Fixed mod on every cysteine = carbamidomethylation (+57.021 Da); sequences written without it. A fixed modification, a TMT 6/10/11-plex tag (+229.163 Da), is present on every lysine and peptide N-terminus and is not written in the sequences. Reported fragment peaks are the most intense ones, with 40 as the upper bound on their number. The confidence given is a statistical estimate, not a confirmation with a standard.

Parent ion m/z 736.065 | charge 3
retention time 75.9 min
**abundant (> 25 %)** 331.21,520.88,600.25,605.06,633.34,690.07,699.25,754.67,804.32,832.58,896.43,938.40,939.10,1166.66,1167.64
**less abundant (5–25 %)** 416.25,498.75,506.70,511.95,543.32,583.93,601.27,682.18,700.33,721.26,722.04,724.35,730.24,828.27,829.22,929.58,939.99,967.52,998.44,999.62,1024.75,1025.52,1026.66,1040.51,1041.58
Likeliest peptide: ADRPAGAATPAGLEVGPDGVR (99%)
Modified residues: only the fixed ones
Chemical formula: C91[13C]4H157N28[15N]O31
Monoisotopic mass: 2205.1705 Da
Taxon: Paratrimastix pyriformis
What each peak is:
mz,ion
331.21,y3
543.32,y5
600.25,y6
699.25,y7
828.27,y8
998.44,y10
1166.66,y12
583.93,y12++
896.43,y19++
416.25,b2
1040.51,b9
520.88,b9++
605.06,b11++
633.34,b12++
690.07,b13++
754.67,b14++
804.32,b15++
832.58,b16++
938.40,b18++
929.58,b18-H2O++
730.24,p-H2O+++
601.27,y6 M+1
700.33,y7 M+1
829.22,y8 M+1

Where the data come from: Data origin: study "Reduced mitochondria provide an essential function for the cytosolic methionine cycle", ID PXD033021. Species of origin: Paratrimastix pyriformis. Sample conditions: material: cells; tmt channels: differential centrifugation subcellular fractions (LOPIT). Proteins were cut into peptides with trypsin. Spectra were recorded on Orbitrap Fusion using CID fragmentation. The fragment scans are low resolution (about ±0.5 m/z).